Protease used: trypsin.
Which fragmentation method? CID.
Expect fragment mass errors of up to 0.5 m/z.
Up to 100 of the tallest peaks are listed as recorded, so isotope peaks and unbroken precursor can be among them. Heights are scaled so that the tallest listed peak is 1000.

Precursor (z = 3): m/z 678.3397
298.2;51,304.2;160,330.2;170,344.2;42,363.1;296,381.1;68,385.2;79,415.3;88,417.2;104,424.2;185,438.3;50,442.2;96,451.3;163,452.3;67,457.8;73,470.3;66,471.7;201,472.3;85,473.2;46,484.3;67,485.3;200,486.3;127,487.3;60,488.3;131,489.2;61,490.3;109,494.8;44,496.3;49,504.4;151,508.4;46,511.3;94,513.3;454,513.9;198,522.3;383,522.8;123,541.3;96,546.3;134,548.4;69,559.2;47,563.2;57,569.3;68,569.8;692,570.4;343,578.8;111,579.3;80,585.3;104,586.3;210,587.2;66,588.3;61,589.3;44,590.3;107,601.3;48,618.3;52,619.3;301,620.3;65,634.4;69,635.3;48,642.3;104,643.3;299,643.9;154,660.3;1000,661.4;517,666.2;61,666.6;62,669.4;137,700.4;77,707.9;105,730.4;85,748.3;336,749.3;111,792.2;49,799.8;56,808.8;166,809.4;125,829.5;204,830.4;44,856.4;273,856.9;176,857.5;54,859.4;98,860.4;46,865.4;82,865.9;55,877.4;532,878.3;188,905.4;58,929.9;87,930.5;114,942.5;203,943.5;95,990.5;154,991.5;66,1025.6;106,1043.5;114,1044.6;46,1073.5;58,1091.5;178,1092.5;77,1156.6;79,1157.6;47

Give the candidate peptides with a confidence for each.
[+304.2071]-TFM[+15.9949]EITLEEDSIER (99%)

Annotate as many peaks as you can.
304.2 = y2 | 417.2 = y3 | 504.4 = y4 | 522.3 = b6 2+ | 546.3 = y9 2+ | 569.8 = b7-H2O 2+ | 578.8 = b7 2+ | 601.3 = y5-H2O | 619.3 = y5 | 620.3 = y5 iso1 | 643.3 = b8 2+ | 700.4 = b3 | 707.9 = b9 2+ | 748.3 = y6 | 749.3 = y6 iso1 | 808.8 = b11 2+ | 829.5 = b4 | 830.4 = b4 iso1 | 856.4 = b12-H2O 2+ | 859.4 = y7-H2O | 865.4 = b12 2+ | 877.4 = y7 | 878.3 = y7 iso1 | 929.9 = b13 2+ | 942.5 = b5 | 943.5 = b5 iso1 | 990.5 = y8 | 991.5 = y8 iso1 | 1025.6 = b6-H2O | 1043.5 = b6 | 1044.6 = b6 iso1 | 1091.5 = y9 | 1092.5 = y9 iso1 | 1156.6 = b7 | 1157.6 = b7 iso1